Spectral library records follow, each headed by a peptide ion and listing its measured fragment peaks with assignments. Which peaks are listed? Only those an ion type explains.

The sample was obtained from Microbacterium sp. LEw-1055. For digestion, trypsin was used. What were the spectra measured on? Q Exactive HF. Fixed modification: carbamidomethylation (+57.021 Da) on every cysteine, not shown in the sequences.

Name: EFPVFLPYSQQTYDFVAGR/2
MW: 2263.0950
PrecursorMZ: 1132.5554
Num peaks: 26
169.13 676 PV-CO internal
197.13 809 PV internal
232.14 55 y2
233.13 125 PY-CO internal
233.17 52 FL-CO internal
245.13 37 FP internal
249.12 195 a2
261.12 34 PY internal
261.16 35 FL internal
277.12 269 b2
303.18 158 y3
344.20 692 FPV internal
356.16 207 b3-H2O
374.17 56 b3
455.23 222 b4-H2O
457.28 147 PVFL internal
473.24 120 b4
476.21 41 PYSQ internal
549.31 334 y5
620.31 56 b5
928.46 39 y8
1056.50 40 y9
1184.57 61 y10
1271.61 115 y11
1531.72 999 y13
1644.79 171 y14
Posterior probability: 99%

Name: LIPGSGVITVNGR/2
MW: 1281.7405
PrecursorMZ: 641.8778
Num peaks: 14
127.09 152 PG-CO internal
155.08 545 PG internal
175.12 156 y1
199.18 800 a2
242.11 189 PGS internal
299.14 560 PGSG internal
398.20 465 PGSGV internal
445.25 139 y4
546.30 757 y5
659.38 999 y6
815.48 172 y8
902.51 190 y9
959.52 655 y10
1056.57 477 y11
Posterior probability: 99%

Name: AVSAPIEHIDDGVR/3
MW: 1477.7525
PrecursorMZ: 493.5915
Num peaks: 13
110.07 346 imm(H)
143.12 999 a2
158.09 74 y1-NH3
171.11 212 b2
175.12 304 y1
183.15 367 PI-CO internal
211.15 246 PI internal
331.21 280 y3
446.24 83 y4
561.26 90 y5
674.34 111 y6
811.40 211 y7
940.46 87 y8
Posterior probability: 99%